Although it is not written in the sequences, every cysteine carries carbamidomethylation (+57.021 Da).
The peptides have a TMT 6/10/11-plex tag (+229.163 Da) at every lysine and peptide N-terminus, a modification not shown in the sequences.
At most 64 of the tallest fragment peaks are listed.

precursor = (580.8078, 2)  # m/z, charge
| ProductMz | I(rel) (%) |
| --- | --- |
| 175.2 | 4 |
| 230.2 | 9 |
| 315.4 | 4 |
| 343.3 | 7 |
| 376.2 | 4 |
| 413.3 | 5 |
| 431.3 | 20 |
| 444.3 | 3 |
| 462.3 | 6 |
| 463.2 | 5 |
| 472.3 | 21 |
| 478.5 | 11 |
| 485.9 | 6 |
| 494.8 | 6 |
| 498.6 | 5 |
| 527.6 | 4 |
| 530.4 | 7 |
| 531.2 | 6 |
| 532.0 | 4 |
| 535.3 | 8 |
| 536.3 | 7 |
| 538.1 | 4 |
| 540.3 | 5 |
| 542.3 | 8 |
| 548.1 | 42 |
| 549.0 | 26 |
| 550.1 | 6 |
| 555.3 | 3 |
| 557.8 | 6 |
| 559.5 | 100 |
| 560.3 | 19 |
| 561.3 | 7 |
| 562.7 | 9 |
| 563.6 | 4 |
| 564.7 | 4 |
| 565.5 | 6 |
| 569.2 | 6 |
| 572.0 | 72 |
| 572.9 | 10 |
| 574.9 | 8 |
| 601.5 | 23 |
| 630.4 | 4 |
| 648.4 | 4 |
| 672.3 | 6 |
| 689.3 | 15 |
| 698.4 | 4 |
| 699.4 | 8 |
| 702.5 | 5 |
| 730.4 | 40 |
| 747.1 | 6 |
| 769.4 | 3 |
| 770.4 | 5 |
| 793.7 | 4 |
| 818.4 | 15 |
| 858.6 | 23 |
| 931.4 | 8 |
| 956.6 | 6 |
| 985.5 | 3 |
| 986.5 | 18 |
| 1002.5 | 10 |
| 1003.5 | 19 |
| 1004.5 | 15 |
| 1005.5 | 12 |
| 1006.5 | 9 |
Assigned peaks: 175.2 (y1 +R); 431.3 (y3 +QQ); 560.3 (y4 +E); 689.3 (y5 +E); 818.4 (y6 +E); 343.3 (b1 +L); 472.3 (b2 +E); 601.5 (b3 +E); 730.4 (b4 +E); 858.6 (b5 +Q); 986.5 (b6 +Q); 413.3 (y3-H2O); 542.3 (y4-H2O); 672.3 (y5-NH3); 315.4 (a1); 444.3 (a2); 702.5 (a4); 572.0 (parent-H2O 2+); 561.3 (y4 iso1)
Candidates:
- LEEEQQR, 0.99
Precursor error: -2.2 ppm | Intensity explained: 41% | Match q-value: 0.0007 | Observed mass: 1159.601 Da | Order taken from the database: none

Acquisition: The sample was taken from Homo sapiens. Cleaved with trypsin. Fragment spectra were generated by CID and measured on Orbitrap Fusion Lumos. Fragments were measured at unit resolution, so match them within 0.5 m/z.